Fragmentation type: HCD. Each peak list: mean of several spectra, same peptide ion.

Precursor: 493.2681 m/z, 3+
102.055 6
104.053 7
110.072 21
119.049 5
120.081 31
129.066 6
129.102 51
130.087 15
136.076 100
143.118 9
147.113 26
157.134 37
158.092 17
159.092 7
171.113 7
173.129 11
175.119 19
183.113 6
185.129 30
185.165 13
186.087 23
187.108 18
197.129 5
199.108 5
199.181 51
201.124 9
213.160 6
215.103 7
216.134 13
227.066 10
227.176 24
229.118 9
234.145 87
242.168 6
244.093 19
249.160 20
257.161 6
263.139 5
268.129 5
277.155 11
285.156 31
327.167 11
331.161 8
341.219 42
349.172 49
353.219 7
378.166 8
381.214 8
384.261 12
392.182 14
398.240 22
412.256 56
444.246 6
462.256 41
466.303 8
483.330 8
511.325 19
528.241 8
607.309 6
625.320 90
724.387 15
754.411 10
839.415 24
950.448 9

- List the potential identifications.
  - LINAVQDVYLDSK (99%)

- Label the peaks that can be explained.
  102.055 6 n/a
104.053 7 n/a
110.072 21 n/a
119.049 5 n/a
120.081 31 n/a
129.066 6 n/a
129.102 51 y1-H2O
130.087 15 y1-NH3
136.076 100 imm. Y
143.118 9 int(AV-CO)
147.113 26 y1
157.134 37 n/a
158.092 17 int(NA-CO)
159.092 7 n/a
171.113 7 int(AV)
173.129 11 n/a
175.119 19 n/a
183.113 6 n/a
185.129 30 n/a
185.165 13 n/a
186.087 23 int(NA)
187.108 18 int(DV-CO)
197.129 5 n/a
199.108 5 n/a
199.181 51 a2
201.124 9 int(LD-CO)
213.160 6 n/a
215.103 7 int(DV)
216.134 13 y2-H2O
227.066 10 n/a
227.176 24 b2
229.118 9 int(LD)
234.145 87 y2
242.168 6 n/a
244.093 19 int(QD)
249.160 20 int(YL-CO)
257.161 6 n/a
263.139 5 int(VY)
268.129 5 n/a
277.155 11 int(YL)
285.156 31 int(NAV)
327.167 11 n/a
331.161 8 y3-H2O
341.219 42 b3
349.172 49 y3
353.219 7 n/a
378.166 8 int(DVY)
381.214 8 n/a
384.261 12 a4
392.182 14 int(YLD)
398.240 22 int(INAV)
412.256 56 b4
444.246 6 y4-H2O
462.256 41 y4
466.303 8 n/a
483.330 8 a5
511.325 19 b5
528.241 8 n/a
607.309 6 y5-H2O
625.320 90 y5
724.387 15 y6
754.411 10 b7
839.415 24 y7
950.448 9 y8-NH3

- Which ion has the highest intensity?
  Identity of m/z 136.076: imm. Y - the immonium ion of tyrosine.

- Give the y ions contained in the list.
  y1, y2, y3, y4, y5, y6 and y7.

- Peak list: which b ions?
  b2, b3, b4, b5 and b7.

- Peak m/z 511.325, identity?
  It is b5 at m/z 511.325: the first 5 residues (LINAV), charge 1+.